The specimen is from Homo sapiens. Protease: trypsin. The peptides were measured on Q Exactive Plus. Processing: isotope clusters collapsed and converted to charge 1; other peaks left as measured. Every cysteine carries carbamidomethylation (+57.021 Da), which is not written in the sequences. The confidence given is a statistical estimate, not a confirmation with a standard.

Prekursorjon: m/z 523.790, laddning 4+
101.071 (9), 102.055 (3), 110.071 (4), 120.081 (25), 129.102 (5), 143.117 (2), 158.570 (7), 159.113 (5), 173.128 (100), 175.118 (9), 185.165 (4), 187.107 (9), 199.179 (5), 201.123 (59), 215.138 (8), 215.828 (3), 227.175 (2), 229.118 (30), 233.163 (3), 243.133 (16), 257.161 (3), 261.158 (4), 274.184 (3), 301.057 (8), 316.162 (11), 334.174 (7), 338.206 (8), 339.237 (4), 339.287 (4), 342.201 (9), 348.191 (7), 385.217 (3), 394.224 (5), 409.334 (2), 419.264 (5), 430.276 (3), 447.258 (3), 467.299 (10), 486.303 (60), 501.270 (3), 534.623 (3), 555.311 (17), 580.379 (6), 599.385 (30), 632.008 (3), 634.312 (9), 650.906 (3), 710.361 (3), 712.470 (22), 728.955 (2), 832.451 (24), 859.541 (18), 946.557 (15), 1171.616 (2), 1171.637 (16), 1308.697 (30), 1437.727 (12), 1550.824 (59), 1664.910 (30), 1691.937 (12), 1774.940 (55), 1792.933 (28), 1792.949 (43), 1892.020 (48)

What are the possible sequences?
1) SLVEIIEHGLVDEQQKVR | 99%

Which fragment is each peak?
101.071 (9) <imm(Q)>, 102.055 (3) <imm(E)>, 110.071 (4) <imm(H)>, 120.081 (25) <unassigned>, 129.102 (5) <unassigned>, 143.117 (2) <unassigned>, 158.570 (7) <unassigned>, 159.113 (5) <unassigned>, 173.128 (100) <a2>, 175.118 (9) <y1>, 185.165 (4) <unassigned>, 187.107 (9) <unassigned>, 199.179 (5) <internal II-CO>, 201.123 (59) <b2>, 215.138 (8) <internal EI-CO>, 215.828 (3) <unassigned>, 227.175 (2) <internal II>, 229.118 (30) <internal VE>, 233.163 (3) <unassigned>, 243.133 (16) <internal EI>, 257.161 (3) <y2-NH3>, 261.158 (4) <unassigned>, 274.184 (3) <y2>, 301.057 (8) <unassigned>, 316.162 (11) <unassigned>, 334.174 (7) <unassigned>, 338.206 (8) <unassigned>, 339.237 (4) <unassigned>, 339.287 (4) <unassigned>, 342.201 (9) <internal LVE>, 348.191 (7) <unassigned>, 385.217 (3) <y6-H2O^2>, 394.224 (5) <y6^2>, 409.334 (2) <unassigned>, 419.264 (5) <unassigned>, 430.276 (3) <unassigned>, 447.258 (3) <unassigned>, 467.299 (10) <unassigned>, 486.303 (60) <unassigned>, 501.270 (3) <y8^2>, 534.623 (3) <unassigned>, 555.311 (17) <y14^3>, 580.379 (6) <unassigned>, 599.385 (30) <unassigned>, 632.008 (3) <unassigned>, 634.312 (9) <unassigned>, 650.906 (3) <unassigned>, 710.361 (3) <y12-H2O^2>, 712.470 (22) <unassigned>, 728.955 (2) <unassigned>, 832.451 (24) <y14^2>, 859.541 (18) <unassigned>, 946.557 (15) <unassigned>, 1171.616 (2) <unassigned>, 1171.637 (16) <y10>, 1308.697 (30) <y11>, 1437.727 (12) <y12>, 1550.824 (59) <y13>, 1664.910 (30) <unassigned>, 1691.937 (12) <unassigned>, 1774.940 (55) <y15-H2O>, 1792.933 (28) <unassigned>, 1792.949 (43) <y15>, 1892.020 (48) <y16>